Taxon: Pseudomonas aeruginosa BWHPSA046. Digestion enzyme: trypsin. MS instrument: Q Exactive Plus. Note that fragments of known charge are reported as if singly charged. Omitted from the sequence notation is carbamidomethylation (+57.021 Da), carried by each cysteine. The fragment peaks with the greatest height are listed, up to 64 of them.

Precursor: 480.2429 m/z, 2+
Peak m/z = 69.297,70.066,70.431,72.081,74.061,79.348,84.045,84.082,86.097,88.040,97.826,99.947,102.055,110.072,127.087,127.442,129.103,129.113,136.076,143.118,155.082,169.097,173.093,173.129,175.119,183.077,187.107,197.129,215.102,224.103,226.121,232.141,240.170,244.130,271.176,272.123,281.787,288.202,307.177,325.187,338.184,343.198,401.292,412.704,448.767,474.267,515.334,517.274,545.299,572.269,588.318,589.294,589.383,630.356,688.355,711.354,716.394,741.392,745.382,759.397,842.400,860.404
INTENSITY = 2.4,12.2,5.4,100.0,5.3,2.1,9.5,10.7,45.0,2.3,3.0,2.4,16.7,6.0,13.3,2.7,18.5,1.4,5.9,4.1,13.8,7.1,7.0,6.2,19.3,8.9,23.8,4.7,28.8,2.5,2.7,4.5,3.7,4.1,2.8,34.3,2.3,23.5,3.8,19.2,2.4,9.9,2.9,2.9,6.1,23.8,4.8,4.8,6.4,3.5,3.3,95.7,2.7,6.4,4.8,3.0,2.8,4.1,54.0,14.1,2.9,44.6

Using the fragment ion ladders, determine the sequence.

Neutral precursor mass: 958.471 Da, from m/z 480.2429 at charge 2+.

Series: y; read from: C-terminus; start: water plus a proton (19.018):
y1 175.119: +156.101 = R
y2 288.202: +113.083 = L/I
y 474.267: +186.065 = possibly W, or A + D, or E + G
y 589.294: +115.027 = maybe D
y 688.355: +99.061 = V
y 745.382: +57.027 = G
y 860.404: +115.022 = D
Whole peptide (MH+) minus the last y ion: 99.07 = V

The b ions, taken from the N-terminus, build up from a proton (1.007):
b2 215.102: +214.095 = possibly D + V
b3 272.123: +57.021 = G

Partial sequence: VDGV[115.027][186.065]LR. Each L may be isoleucine.

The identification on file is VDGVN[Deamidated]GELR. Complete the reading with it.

Gap 115.027 -> N[Deamidated] (115.027)
Gap 186.065 -> GE (186.064)
The peptide's calculated mass is 958.472 Da.

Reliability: 99%
Annotated peaks: 72.081 (immonium V) | 84.045 (immonium E-18) | 86.097 (immonium L/I) | 88.040 (immonium D) | 102.055 (immonium E) | 129.113 (immonium R) | 175.119 (y(1)) | 187.107 (a(2)) | 215.102 (b(2)) | 244.130 (a(3)) | 271.176 (y(2)-17) | 272.123 (b(3)) | 288.202 (y(2)) | 474.267 (y(4)) | 572.269 (y(5)-17) | 589.294 (y(5)) | 688.355 (y(6)) | 745.382 (y(7)) | 842.400 (y(8)-18) | 860.404 (y(8))